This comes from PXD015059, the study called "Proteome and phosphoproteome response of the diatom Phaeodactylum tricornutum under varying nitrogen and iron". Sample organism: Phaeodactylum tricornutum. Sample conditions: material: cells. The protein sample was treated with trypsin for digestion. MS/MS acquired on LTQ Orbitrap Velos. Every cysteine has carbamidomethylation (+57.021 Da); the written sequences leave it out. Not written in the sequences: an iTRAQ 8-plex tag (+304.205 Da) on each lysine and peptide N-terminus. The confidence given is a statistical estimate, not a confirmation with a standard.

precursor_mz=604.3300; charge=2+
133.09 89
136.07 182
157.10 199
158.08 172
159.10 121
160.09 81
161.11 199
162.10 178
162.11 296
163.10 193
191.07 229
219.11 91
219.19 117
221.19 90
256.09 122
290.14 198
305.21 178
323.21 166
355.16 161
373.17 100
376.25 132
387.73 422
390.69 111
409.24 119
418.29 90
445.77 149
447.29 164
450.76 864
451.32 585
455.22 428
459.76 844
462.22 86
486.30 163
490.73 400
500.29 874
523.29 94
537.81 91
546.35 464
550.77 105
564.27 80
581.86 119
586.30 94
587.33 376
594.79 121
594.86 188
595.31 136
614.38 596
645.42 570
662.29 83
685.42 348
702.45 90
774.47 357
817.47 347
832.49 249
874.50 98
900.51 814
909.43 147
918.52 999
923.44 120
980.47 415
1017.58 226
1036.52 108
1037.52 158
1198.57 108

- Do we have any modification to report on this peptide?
  No, none to report.

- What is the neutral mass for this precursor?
  Result 1206.645 Da; calc: (m/z − 1.00728) × 2.

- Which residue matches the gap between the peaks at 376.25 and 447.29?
  The spacing of 71.04 matches alanine (A), whose residue mass is 71.04.

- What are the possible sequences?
  AAVVGDTVGD [confident, 99%]

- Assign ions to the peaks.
  918.52 b7 | 900.51 b7-H2O | 645.42 b4 | 546.35 b3 | 817.47 b6 | 191.07 y2 | 1017.58 b8 | 290.14 y3 | 305.21 tag ion | 447.29 b2 | 595.31 precursor-H2O²⁺ | 376.25 b1 | 373.17 y4-H2O | 702.45 b5 | 662.29 y7

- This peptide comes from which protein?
  H(+)-exporting diphosphatase (A0A172E6W5), residues 19 to 28.